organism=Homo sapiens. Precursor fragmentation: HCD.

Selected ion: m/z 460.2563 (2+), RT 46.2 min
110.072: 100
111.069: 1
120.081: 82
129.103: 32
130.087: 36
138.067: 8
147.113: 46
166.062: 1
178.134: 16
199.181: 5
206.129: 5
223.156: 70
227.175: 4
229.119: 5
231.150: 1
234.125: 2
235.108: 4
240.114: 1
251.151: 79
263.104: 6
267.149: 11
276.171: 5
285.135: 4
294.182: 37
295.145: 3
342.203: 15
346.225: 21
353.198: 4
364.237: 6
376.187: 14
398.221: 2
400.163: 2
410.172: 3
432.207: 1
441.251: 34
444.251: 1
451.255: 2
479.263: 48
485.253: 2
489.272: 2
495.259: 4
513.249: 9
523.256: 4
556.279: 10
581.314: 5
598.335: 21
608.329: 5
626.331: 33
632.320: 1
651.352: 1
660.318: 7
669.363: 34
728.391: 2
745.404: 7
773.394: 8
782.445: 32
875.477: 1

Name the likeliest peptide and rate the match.
HLLDFFK
Confidence in the match: confident, 99%
Other possibilities: none

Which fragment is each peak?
{"110.07": "imm H", "120.08": "imm F", "129.10": "y1-H2O", "130.09": "y1-NH3", "147.11": "y1", "199.18": "int. LL-CO", "223.16": "a2", "227.18": "int. LL", "229.12": "int. LD", "235.11": "int. DF-CO", "251.15": "b2", "263.10": "int. DF", "267.15": "int. FF-CO", "276.17": "y2-H2O", "294.18": "y2", "295.15": "int. FF", "342.20": "int. LLD", "346.23": "b3-H2O", "364.24": "b3", "376.19": "int. LDF", "410.17": "int. DFF", "441.25": "y3", "451.26": "precursor-H2O++", "479.26": "b4", "489.27": "int. LLDF", "523.26": "int. LDFF", "556.28": "y4", "598.34": "a5", "626.33": "b5", "651.35": "y5-H2O", "669.36": "y5", "745.40": "a6", "773.39": "b6", "782.45": "y6"}

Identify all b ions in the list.
b2, b3, b4, b5 and b6.

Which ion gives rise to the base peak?
m/z 110.072 is imm H: the immonium ion of histidine.